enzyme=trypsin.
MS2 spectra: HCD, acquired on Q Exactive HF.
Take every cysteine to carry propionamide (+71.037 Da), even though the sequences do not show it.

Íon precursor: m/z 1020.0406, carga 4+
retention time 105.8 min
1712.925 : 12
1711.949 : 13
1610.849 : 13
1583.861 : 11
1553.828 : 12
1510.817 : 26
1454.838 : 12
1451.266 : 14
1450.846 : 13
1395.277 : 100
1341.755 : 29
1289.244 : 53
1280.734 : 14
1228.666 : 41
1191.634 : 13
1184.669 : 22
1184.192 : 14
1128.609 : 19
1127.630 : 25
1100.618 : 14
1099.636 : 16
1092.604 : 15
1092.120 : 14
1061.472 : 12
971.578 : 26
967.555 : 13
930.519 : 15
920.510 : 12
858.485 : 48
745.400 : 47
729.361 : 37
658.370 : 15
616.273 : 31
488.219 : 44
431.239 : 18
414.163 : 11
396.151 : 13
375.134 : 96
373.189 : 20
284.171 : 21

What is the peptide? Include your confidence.
DQMLQIQNSTEPDPLLATLEKQEIIEQLLSNIFHK
Certainty: 99%

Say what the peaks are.
  284.171 y2+
  373.189 int. QML
  375.134 b3+
  431.239 y3+
  488.219 b4+
  616.273 b5+
  658.370 y5+
  729.361 b6+
  745.400 y6+
  858.485 y7+
  920.510 y15++
  930.519 y24+++
  971.578 y8+
  1092.120 y18++
  1099.636 y9+
  1127.630 y19++
  1228.666 y10+
  1280.734 y22-NH3++
  1289.244 y22++
  1341.755 y11+
  1395.277 y24++
  1451.266 y25-NH3++
  1454.838 y12+
  1553.828 y27++
  1583.861 y13+
  1610.849 y28++
  1711.949 y14+

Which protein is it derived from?
Serine/threonine-protein phosphatase 6 regulatory subunit 3 (PPP6R3, Q5H9R7), residues 224 to 258.

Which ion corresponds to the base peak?
That's y24++ at m/z 1395.277, in other words the last 24 residues (PDPLLATLEKQEIIEQLLSNIFHK), charge 2+.